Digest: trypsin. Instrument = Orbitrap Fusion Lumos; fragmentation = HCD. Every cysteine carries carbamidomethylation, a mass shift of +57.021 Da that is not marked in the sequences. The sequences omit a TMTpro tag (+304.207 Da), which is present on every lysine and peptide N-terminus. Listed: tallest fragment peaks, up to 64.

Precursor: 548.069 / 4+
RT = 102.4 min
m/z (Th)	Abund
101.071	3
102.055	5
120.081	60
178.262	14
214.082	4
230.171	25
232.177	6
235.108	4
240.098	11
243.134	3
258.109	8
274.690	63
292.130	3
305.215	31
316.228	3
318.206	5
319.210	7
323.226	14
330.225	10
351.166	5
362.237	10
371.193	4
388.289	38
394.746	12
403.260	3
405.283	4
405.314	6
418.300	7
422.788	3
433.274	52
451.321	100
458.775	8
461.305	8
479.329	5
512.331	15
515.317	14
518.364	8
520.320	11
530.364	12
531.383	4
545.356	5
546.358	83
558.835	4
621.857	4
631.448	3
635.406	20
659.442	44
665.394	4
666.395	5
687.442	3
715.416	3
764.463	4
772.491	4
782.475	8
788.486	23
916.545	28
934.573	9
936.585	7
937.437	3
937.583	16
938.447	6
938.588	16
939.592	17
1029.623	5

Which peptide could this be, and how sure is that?
QIIEQLSSGFFSPK (confident, 99%)

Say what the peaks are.
451.321 -> y1 +K, 274.690 -> y2^2+ +P, 635.406 -> y3 +S, 318.206 -> y3^2+, 782.475 -> y4 +F, 433.274 -> b1 +Q, 546.358 -> b2 +I, 659.442 -> b3 +I, 788.486 -> b4 +E, 916.545 -> b5 +Q, 1029.623 -> b6 +L, 530.364 -> y2-H2O, 764.463 -> y4-H2O, 405.283 -> a1, 518.364 -> a2, 631.448 -> a3, 235.108 -> internal FS, 240.098 -> internal EQ-H2O, 243.134 -> internal IE, 258.109 -> internal EQ, 292.130 -> internal SGF, 371.193 -> internal IEQ, 101.071 -> imm(Q), 102.055 -> imm(E), 120.081 -> imm(F), 305.215 -> intact tag

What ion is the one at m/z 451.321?
m/z: 451.321 | Ion: y1 | Description: the last residue (K), charge 1+